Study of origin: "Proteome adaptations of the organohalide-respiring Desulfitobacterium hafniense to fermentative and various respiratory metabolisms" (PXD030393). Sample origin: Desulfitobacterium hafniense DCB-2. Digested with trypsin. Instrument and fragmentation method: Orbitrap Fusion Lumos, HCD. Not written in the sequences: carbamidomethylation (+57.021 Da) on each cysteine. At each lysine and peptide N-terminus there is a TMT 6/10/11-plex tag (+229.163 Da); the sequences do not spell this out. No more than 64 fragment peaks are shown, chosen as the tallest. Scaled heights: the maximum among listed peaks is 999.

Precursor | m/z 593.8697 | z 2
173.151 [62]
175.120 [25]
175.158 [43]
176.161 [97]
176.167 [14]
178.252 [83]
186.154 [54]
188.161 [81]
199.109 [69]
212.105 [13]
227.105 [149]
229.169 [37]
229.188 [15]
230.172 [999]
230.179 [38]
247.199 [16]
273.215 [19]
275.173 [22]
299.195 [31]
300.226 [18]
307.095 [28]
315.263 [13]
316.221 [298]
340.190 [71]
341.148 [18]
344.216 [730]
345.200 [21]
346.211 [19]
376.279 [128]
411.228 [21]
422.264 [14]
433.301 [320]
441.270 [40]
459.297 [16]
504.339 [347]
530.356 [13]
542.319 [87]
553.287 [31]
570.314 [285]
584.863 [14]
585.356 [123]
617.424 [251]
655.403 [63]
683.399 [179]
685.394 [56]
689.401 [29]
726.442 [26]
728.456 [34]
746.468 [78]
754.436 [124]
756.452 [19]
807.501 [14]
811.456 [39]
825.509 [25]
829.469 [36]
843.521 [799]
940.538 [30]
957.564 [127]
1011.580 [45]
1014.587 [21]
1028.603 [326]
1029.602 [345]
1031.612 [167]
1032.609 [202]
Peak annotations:
mz,ion
199.109,int(PE-CO)
227.105,int(PE)
230.172,intact tag
316.221,a1
340.190,int(PEL)
344.216,b1
376.279,y1
411.228,int(PELA)
422.264,y6(2+)
433.301,y2
441.270,b2
504.339,y3
542.319,a3
553.287,b3-NH3
570.314,b3
584.863,prec-H2O(2+)
585.356,prec-NH3(2+)
617.424,y4
655.403,a4
683.399,b4
726.442,a5
728.456,y5-H2O
746.468,y5
754.436,b5
811.456,b6
825.509,y6-H2O
843.521,y6
Likeliest peptide: NPELAGK
Reliability: near certain, 99%
Next best: none close
Mods: only the fixed ones; Monoisotopic mass: 1185.7123 Da; Matched intensity: 71%; Bond coverage: 6 of 6; Protein: DUF169 domain-containing protein (Dhaf_2252, B8FSS2); Protein positions: 98-104; Observed mass: 1185.725 Da; Order not fixed by the main ion series: none